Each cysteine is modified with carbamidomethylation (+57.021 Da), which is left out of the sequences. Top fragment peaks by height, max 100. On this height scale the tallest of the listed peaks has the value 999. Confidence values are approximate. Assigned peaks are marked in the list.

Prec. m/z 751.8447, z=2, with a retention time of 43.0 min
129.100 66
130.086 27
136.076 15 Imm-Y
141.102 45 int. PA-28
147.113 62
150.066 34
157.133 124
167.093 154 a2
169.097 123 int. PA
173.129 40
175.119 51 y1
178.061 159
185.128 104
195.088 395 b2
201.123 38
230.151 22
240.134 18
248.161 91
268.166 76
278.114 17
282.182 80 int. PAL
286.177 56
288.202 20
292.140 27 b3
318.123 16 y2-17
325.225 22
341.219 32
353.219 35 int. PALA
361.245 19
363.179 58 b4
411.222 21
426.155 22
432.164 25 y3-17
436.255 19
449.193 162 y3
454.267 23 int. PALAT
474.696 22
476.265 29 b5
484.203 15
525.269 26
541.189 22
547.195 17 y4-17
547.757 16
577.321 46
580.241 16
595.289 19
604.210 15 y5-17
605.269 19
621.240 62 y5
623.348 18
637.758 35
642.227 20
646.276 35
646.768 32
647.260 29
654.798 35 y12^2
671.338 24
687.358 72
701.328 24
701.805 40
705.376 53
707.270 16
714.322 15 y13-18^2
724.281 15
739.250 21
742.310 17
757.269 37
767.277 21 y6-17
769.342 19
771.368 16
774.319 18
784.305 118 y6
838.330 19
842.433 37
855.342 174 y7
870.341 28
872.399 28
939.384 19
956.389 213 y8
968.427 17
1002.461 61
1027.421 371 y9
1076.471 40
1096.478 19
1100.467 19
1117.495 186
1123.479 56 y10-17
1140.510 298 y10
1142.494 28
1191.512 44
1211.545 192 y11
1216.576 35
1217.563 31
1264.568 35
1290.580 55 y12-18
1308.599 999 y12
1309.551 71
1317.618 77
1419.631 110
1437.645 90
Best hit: GHPALATAYGDNCR, 0.99
Modifications: only the fixed ones | Molecular formula: C62H95N21O21S | Calculated monoisotopic mass: 1501.6732 Da | Explained intensity: 58% | Cleavages seen: 10 of 13 | From protein: Uncharacterized protein (g.17744, A0A1B6F1K6) | Residues: 172-185 | Precursor neutral mass: 1501.675 Da | Residues whose order the peaks leave open: G1-H2, G10-D11, N12-C13
Probable second peptide in the scan: ALTVDCHQSEITK, charge 2, m/z 751.37; its peaks: y1 147.113, b2 185.128, y2 248.161, b3 286.177, y3 361.245, y5 577.321, y6 705.376, y7 842.433, y8 1002.461, y9 1117.495, y11 1317.618

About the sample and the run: Recorded for this sample: organism: Cuerna striata; material: spermatostyles (pooled from several males); extract: SDS-PAGE gel slice, in-gel tryptic digest; fraction: gel slice 2. Enzymatic digestion was performed using trypsin. Recorded on Orbitrap Fusion Lumos.